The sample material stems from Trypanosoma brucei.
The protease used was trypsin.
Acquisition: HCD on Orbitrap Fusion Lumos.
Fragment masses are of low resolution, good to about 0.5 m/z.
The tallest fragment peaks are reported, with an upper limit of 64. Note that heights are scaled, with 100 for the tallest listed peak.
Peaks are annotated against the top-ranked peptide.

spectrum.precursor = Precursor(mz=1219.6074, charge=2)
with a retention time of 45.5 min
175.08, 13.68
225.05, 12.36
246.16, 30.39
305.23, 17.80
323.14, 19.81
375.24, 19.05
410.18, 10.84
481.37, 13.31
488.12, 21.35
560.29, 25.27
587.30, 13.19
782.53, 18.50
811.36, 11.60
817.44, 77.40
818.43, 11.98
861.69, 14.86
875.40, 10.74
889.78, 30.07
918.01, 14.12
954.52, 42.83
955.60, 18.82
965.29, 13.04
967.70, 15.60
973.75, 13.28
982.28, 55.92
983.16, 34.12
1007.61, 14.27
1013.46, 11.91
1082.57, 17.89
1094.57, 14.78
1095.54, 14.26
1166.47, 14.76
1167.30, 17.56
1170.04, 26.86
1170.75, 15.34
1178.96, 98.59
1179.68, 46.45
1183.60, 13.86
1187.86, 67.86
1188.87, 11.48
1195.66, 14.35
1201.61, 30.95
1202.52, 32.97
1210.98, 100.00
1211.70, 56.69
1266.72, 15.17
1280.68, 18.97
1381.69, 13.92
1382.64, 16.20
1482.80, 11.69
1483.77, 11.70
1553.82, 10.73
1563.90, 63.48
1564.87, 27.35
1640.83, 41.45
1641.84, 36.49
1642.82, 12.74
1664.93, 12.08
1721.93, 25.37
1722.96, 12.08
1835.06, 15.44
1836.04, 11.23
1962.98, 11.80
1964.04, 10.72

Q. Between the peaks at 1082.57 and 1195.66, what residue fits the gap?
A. Spacing 113.09 -> leucine or isoleucine (L/I), residue mass 113.08.

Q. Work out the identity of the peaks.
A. 175.08 y1 +R; 246.16 y2 +A; 375.24 y3 +E; 817.44 y7; 954.52 y8 +H; 1082.57 y9 +K; 1195.66 y10 +L; 1266.72 y11 +A; 1563.90 y14 +PLS; 782.53 y14^2; 1664.93 y15 +T; 1721.93 y16 +G; 861.69 y16^2; 1835.06 y17 +L; 918.01 y17^2; 967.70 y18^2 +V; 875.40 b8; 488.12 b4-NH3; 587.30 b5-NH3; 1210.98 parent-H2O^2; 818.43 y7 isotope; 955.60 y8 isotope; 1564.87 y14 isotope; 1722.96 y16 isotope; 1836.04 y17 isotope

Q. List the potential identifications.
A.
* QM(+15.99)NDVLGTPLSALKHPETDEAR (0.99)

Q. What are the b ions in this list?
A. b8.